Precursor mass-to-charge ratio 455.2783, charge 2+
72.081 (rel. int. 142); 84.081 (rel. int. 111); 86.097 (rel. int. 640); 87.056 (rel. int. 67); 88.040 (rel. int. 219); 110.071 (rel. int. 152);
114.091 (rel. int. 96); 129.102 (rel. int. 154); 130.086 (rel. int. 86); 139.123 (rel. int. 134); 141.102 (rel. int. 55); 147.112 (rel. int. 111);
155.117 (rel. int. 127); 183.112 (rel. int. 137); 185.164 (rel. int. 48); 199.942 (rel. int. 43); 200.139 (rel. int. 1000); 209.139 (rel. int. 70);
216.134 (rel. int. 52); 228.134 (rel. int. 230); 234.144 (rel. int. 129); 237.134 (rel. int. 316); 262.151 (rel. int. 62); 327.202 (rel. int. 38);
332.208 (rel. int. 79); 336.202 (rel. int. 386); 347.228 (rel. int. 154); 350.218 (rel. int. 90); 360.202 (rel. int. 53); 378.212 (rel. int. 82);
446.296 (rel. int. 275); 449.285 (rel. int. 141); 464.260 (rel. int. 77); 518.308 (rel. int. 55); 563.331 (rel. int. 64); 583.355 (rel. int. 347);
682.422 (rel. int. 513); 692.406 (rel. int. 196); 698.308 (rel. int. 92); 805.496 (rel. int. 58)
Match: NIVHVLSK
Certainty: 0.99
Mods: none | Formula: C41H72N12O11 | Mass error: -2.5 ppm | Intensity explained: 78% | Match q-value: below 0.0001 | Protein match: Pyruvate kinase (A0A3Q0KH21) | Location: 175-182 | Organism: Schistosoma mansoni | Measured neutral mass: 908.542 Da | Stretches of unproven order: N1-I2
Marked peaks: imm. V at 72.081, imm. K-NH3 at 84.081, imm. L/I at 86.097, a(1) at 87.056, imm. H at 110.071, y(1)-H2O at 129.102, y(1)-NH3 at 130.086, y(1) at 147.112, a(2) at 200.139, int(VH-CO) at 209.139, y(2)-H2O at 216.134, b(2) at 228.134, y(2) at 234.144, int(VH) at 237.134, b(3) at 327.202, int(VHV) at 336.202, y(3) at 347.228, int(IVH) at 350.218, y(4) at 446.296, int(IVHV) at 449.285, b(4) at 464.260, b(5) at 563.331, y(5) at 583.355, y(6) at 682.422

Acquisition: The sample analysed here came from Schistosoma mansoni. Digestion enzyme: trypsin. Data were collected on Q Exactive HF.